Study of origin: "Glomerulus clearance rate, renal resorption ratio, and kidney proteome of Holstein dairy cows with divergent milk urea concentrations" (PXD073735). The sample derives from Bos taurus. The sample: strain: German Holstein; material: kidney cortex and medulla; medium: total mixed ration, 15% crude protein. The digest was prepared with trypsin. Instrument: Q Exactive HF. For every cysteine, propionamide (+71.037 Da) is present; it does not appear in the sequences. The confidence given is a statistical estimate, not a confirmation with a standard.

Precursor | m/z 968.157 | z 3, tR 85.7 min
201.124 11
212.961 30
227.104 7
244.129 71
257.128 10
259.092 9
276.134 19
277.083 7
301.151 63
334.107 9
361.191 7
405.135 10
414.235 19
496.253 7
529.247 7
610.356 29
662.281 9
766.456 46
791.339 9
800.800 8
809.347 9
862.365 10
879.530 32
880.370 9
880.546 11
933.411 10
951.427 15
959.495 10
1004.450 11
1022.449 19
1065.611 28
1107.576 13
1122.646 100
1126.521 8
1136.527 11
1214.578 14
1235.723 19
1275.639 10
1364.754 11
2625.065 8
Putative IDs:
  EEFQQFAAALQAGM(+15.99)EIGWLRPVIGPQ: 0.99
PTMs: oxidation on M14 | Elemental formula: C132H200N34O38S | Calculated mass: 2901.4483 Da | Explained intensity: 76% | Backbone bonds with an ion: 16 of 25 | Protein match: Zeta-crystallin (CRYZ, O97764) | Residues: 277-302 | Protein's organism: Bos taurus | Neutral mass: 2901.449 Da | Peptide ends: one end was not made by the enzyme
Peaks accounted for:
ion	m/z
y2-NH3+	227.104
y2+	244.129
b2+	259.092
FQ internal	276.134
M(+15.99)E internal	277.083
y3+	301.151
GM(+15.99)E internal	334.107
y4+	414.235
y6+	610.356
b5+	662.281
y7+	766.456
b6-H2O+	791.339
b6+	809.347
b7-H2O+	862.365
y8+	879.530
b7+	880.370
b8-H2O+	933.411
b8+	951.427
b9-H2O+	1004.450
b9+	1022.449
y9+	1065.611
y10+	1122.646
y11+	1235.723
y12+	1364.754